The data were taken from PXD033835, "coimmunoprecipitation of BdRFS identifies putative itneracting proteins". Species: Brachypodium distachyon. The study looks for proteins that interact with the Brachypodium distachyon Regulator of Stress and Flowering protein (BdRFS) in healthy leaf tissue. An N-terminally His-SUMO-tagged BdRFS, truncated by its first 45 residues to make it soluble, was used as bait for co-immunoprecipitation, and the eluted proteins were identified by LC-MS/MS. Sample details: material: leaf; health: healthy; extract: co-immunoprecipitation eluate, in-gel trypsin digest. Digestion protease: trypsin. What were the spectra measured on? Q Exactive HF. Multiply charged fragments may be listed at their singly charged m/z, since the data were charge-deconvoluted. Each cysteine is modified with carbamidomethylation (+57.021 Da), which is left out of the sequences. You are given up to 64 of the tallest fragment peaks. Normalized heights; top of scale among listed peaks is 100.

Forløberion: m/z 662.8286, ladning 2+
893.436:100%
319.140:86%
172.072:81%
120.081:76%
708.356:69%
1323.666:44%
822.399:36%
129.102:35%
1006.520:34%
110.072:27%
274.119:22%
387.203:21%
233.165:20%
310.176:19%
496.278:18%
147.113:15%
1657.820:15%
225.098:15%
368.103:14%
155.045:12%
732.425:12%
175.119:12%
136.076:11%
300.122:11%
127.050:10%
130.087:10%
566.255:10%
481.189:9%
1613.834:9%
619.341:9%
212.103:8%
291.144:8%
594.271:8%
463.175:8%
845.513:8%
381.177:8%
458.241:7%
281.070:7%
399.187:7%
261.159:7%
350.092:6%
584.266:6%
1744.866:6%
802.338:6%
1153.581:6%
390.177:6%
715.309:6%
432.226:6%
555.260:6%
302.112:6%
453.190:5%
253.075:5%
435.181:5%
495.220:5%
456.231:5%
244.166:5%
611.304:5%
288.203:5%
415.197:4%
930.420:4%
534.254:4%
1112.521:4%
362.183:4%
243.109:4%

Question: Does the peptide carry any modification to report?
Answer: None.

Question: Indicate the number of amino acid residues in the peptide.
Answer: Length: 12 residues.

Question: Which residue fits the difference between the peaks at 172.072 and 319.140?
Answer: The gap equals 147.068 and corresponds to phenylalanine (F), which has a residue mass of 147.068.

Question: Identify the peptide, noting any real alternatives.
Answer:
  GNFIANPDSVYK - high, 99%

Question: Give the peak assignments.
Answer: 147.113 (y1) | 310.176 (y2) | 496.278 (y4) | 611.304 (y5) | 708.356 (y6) | 822.399 (y7) | 893.436 (y8) | 1006.520 (y9) | 1153.581 (y10) | 172.072 (b2) | 319.140 (b3) | 432.226 (b4) | 129.102 (y1-H2O) | 130.087 (y1-NH3) | 594.271 (y5-NH3) | 155.045 (b2-NH3) | 302.112 (b3-NH3) | 415.197 (b4-NH3) | 291.144 (a3) | 212.103 (NP internal) | 233.165 (FI-CO internal) | 261.159 (FI internal) | 399.187 (PDSV internal) | 120.081 (Imm-F) | 136.076 (Imm-Y)

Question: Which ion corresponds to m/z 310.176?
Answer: That's y2 at m/z 310.176, in other words the last 2 residues (YK), charge 1+.